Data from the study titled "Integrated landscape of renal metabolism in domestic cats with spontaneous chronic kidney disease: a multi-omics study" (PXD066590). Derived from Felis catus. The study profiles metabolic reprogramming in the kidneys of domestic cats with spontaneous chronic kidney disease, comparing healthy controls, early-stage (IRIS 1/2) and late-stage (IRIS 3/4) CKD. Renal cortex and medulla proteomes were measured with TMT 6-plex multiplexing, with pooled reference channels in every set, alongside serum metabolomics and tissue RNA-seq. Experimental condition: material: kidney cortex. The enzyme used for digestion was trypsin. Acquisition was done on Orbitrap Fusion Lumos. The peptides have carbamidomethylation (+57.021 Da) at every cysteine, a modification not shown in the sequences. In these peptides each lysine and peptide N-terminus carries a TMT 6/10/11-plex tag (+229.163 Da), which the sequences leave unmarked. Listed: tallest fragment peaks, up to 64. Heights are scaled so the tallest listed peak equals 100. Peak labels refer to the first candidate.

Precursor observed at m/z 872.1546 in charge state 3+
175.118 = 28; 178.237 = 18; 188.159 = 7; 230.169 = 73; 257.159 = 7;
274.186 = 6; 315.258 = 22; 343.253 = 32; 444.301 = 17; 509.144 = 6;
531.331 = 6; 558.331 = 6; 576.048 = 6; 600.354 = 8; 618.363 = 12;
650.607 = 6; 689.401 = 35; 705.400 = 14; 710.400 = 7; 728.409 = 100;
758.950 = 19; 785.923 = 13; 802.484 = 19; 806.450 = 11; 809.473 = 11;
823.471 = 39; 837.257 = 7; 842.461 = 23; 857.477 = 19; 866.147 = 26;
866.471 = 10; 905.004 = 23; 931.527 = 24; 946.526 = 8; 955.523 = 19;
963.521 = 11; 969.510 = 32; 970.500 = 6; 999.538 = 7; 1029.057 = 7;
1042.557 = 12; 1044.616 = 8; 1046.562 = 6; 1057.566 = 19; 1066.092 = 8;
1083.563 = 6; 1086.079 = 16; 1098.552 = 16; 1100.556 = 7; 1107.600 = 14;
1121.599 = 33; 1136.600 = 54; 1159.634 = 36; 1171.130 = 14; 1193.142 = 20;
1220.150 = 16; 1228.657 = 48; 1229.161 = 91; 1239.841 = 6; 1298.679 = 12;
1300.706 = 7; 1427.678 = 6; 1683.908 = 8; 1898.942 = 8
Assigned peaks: 175.12: y1 +R | 274.19: y2 +V | 558.33: y5 +GQV | 705.40: y6 +F | 806.45: y7 +T | 969.51: y8 +Y | 1098.55: y9 +E | 728.41: y10++ +K | 785.92: y11++ +D | 1683.91: y12 +L | 842.46: y12++ | 963.52: y14++ +LE | 1042.56: y16++ +SA | 1086.08: y17++ +S | 1136.60: y18++ +T | 343.25: b1 +L | 444.30: b2 +T | 531.33: b3 +S | 618.36: b4 +S | 689.40: b5 +A | 802.48: b6 +L | 931.53: b7 +E | 1044.62: b8 +L | 1159.63: b9 +D | 758.95: b10++ +K | 823.47: b11++ +E | 905.00: b12++ +Y | 955.52: b13++ +T | 1029.06: b14++ +F | 1057.57: b15++ +G | 1121.60: b16++ +Q | 1171.13: b17++ +V | 257.16: y2-NH3 | 600.35: b4-H2O | 946.53: b13-H2O++ | 315.26: a1 | 866.15: p-H2O+++ | 866.47: p-NH3+++ | 230.17: intact tag
Leading candidate: LTSSALELDKEYTFGQVVR [firm, 99%]
Modifications: only the fixed ones
Formula: C112[13C]8H194N26[15N]2O36
Monoisotopic mass: 2613.4420 Da
Error: +0.0 ppm
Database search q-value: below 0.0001
Measured neutral mass: 2613.442 Da
Stretches of unproven order: none